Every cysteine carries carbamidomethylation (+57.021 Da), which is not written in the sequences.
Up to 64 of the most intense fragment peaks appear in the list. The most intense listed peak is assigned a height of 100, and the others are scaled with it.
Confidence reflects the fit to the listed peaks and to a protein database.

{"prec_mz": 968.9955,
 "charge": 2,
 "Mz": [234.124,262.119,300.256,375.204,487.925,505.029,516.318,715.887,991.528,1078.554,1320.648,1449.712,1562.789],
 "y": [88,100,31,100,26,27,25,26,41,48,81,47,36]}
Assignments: 991.528 [y9] | 1078.554 [y10 +S] | 1320.648 [y12 +NQ] | 1449.712 [y13 +E] | 1562.789 [y14 +L] | 262.119 [b2 +NF] | 375.204 [b3 +I] | 234.124 [a2]
Proposed peptide: NFILENQSGQAQFTAIR
Confidence: 0.90
Elemental formula: C85H133N25O27 | Theoretical neutral mass: 1935.9803 Da | Precursor mass error: -2.0 ppm | Intensity explained: 80% | Order taken from the database: N1-F2, N6-Q7, G9-R17

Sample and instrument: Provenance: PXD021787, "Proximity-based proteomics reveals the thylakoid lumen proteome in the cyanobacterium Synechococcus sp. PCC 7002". Species in the dataset: Synechococcus sp. and Picosynechococcus sp. PCC 7002. The protease used was trypsin. Data were collected on Q Exactive HF-X. The peak lists were processed by MaxQuant, which moves fragments of known charge to their 1+ m/z.